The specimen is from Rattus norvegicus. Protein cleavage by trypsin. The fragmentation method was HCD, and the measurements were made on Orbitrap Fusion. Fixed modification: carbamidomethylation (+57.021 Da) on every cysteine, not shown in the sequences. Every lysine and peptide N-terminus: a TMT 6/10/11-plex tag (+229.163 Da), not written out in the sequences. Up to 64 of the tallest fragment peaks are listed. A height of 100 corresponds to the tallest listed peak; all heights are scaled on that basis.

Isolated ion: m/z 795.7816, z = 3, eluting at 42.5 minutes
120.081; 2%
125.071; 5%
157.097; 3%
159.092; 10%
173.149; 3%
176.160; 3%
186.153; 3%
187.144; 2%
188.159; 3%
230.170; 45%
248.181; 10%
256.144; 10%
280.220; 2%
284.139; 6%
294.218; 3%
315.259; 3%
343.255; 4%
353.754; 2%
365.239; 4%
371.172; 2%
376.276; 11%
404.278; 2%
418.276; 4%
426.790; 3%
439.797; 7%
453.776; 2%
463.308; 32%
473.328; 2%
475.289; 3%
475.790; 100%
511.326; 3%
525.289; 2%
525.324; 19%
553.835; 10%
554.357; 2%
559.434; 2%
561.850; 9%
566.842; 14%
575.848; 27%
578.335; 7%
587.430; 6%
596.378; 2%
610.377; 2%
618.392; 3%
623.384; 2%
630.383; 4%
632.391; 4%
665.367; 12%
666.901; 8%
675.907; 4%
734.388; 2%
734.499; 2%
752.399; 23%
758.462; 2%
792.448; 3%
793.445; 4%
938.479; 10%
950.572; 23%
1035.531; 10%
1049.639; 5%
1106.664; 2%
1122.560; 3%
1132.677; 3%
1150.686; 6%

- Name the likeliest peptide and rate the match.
  KFTDVTLSPWSSDSK - 99%

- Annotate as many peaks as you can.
  b4(2+) = 475.790 | intact tag = 230.170 | y2 = 463.308 | b6(2+) = 575.848 | y5 = 752.399 | b4 = 950.572 | b5(2+) = 525.324 | b6-18(2+) = 566.842 | y4 = 665.367 | y1 = 376.276 | internal PW-28 = 256.144 | y7 = 1035.531 | W immonium = 159.092 | y6 = 938.479 | b8-18(2+) = 666.901 | y3 = 578.335 | internal PW = 284.139 | b6 = 1150.686 | b1 = 587.430 | b5 = 1049.639 | b3(2+) = 418.276 | b8(2+) = 675.907 | b7(2+) = 632.391 | b6-18 = 1132.677 | b1(2+) = 294.218 | y8 = 1122.560 | y5-18 = 734.388 | b7-18(2+) = 623.384 | b2 = 734.499 | F immonium = 120.081 | internal SPW = 371.172 | a1 = 559.434

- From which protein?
  Protein Aster-A (Gramd1a, Q3KR56), residues 405 to 419.